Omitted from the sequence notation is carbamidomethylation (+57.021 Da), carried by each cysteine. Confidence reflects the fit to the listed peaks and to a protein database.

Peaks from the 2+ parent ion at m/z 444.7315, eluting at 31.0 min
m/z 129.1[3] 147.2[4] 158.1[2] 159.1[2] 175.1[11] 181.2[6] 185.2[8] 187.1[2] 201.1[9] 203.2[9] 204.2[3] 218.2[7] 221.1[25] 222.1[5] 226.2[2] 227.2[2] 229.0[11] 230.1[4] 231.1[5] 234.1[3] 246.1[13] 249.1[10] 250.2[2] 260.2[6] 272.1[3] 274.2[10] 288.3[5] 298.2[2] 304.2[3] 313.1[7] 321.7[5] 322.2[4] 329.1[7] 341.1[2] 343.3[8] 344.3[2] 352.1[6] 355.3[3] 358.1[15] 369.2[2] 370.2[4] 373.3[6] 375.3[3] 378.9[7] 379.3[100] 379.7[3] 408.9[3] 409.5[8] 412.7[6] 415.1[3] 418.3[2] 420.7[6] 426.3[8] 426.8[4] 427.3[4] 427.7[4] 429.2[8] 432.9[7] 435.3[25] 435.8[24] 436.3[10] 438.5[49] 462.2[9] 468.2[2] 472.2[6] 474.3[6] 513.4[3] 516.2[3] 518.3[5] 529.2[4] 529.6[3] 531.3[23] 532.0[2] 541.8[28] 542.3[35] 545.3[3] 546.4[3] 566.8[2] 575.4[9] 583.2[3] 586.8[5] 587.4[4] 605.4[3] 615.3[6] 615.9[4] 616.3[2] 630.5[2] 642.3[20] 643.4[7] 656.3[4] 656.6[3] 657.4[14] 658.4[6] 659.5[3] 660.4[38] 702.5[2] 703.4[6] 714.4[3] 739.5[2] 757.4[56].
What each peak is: 158.1 y1-NH3+ | 175.1 y1+ | 201.1 a2+ | 229.0 b2+ | 274.2 y2+ | 355.3 y3-H2O+ | 358.1 b3+ | 373.3 y3+ | 379.3 y7++ | 415.1 b4+ | 435.8 parent-H2O++ | 474.3 y4+ | 516.2 b5+ | 531.3 y5+ | 615.3 b6+ | 642.3 y6-H2O+ | 660.4 y6+ | 714.4 b7+ | 757.4 y7+
Possible sequences:
#1 MPEGTVVR (very high)
Mods: none; Precursor error: -5.7 ppm; Bond coverage: 7 of 7; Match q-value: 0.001; Protein match: 50S ribosomal protein L10 (AB1Y20_014309, A0AB34IFW6); Protein positions: 78-85; Precursor neutral mass: 887.448 Da

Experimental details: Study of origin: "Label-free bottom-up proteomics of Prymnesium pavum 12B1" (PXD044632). Taxonomy: Prymnesium parvum. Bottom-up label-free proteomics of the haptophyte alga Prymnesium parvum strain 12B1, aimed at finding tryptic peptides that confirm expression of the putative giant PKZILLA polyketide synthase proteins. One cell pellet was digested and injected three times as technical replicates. Experimental condition: strain: 12B1; material: lyophilized cell pellet; extract: tryptic peptides (urea/SDS lysate). Digested with trypsin. Measured on Orbitrap Fusion (CID). Fragment m/z values are accurate only to about 0.5.